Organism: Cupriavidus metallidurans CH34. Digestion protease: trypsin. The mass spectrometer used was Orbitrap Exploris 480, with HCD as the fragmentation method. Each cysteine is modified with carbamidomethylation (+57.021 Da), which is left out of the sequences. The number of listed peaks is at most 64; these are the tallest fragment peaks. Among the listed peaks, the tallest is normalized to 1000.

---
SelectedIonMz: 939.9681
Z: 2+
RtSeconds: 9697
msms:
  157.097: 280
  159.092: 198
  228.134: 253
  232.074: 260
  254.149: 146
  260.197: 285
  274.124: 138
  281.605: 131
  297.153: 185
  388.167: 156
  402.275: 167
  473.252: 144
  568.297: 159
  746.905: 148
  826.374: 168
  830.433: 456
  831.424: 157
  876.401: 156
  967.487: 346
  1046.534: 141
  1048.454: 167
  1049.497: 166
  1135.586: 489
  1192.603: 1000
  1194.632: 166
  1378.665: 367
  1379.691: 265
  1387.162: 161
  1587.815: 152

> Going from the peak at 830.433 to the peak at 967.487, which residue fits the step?
The residue mass of histidine (H) is 137.059, which matches the gap of 137.054.

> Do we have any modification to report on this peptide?
Modifications to report: none.

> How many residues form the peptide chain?
It contains 19 residues.

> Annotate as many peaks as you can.
1192.603 y13, 1135.586 y12, 830.433 y9, 967.487 y10, 260.197 y2, 157.097 b2, 232.074 internal AC, 228.134 b3, 159.092 Imm-W, 402.275 y4, 1049.497 b10, 568.297 y12 2+, 388.167 b4, 274.124 internal CL

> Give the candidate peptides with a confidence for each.
GVACLWGPAHGGANEAALK
Match confidence: 99%
Also possible: none close

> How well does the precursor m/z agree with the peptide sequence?
Referenced to the computed m/z of 939.9676, the error is +0.5 ppm.